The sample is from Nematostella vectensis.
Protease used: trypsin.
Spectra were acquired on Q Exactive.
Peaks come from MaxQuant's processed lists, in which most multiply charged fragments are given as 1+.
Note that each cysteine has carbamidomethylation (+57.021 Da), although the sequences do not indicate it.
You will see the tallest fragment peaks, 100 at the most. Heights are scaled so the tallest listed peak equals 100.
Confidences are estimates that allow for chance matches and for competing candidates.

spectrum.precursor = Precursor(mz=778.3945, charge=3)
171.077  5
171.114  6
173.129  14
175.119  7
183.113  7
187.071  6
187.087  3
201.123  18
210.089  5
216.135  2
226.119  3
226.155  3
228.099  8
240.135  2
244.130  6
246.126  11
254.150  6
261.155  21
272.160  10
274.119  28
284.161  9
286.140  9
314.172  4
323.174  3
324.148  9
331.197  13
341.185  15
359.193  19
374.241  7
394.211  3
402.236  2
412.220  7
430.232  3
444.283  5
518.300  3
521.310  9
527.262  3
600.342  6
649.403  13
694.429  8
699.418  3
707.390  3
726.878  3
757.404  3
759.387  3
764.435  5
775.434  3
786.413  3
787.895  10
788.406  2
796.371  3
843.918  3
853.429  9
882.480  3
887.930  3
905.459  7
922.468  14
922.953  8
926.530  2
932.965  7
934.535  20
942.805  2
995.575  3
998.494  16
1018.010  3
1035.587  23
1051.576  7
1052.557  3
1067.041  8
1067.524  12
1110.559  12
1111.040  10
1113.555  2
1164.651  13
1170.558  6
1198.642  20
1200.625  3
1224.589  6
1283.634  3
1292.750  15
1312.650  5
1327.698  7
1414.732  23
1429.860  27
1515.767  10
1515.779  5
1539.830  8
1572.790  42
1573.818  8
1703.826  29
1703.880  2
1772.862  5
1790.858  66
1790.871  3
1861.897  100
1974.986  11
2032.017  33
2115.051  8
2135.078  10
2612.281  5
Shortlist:
1. ISTGIASMGTSEYTGLDKFLNK, probability 99%
Mods: none
Chemical formula: C102H165N25O35S
Calculated mass: 2332.1621 Da
Mass error: -0.2 ppm
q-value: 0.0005
Stretches of unproven order: G15-L16, N21-K22
Explained peaks: 261.16 (y2); 374.24 (y3); 521.31 (y4); 649.40 (y5); 764.44 (y6); 934.54 (y8); 1035.59 (y9); 518.30 (y9++); 1198.64 (y10); 1327.70 (y11); 1414.73 (y12); 1515.77 (y13); 1572.79 (y14); 1703.83 (y15); 1790.86 (y16); 1861.90 (y17); 1974.99 (y18); 2032.02 (y19); 1067.04 (y20++); 1110.56 (y21++); 201.12 (b2); 359.19 (b4); 244.13 (y2-NH3); 843.92 (y15-NH3++); 1772.86 (y16-H2O); 922.95 (y17-NH3++); 2115.05 (y20-H2O); 183.11 (b2-H2O); 284.16 (b3-H2O); 341.19 (b4-H2O); 173.13 (a2); 331.20 (a4); 171.11 (internal GI); 254.15 (internal TGI-H2O); 272.16 (internal TGI); 286.14 (internal GLD)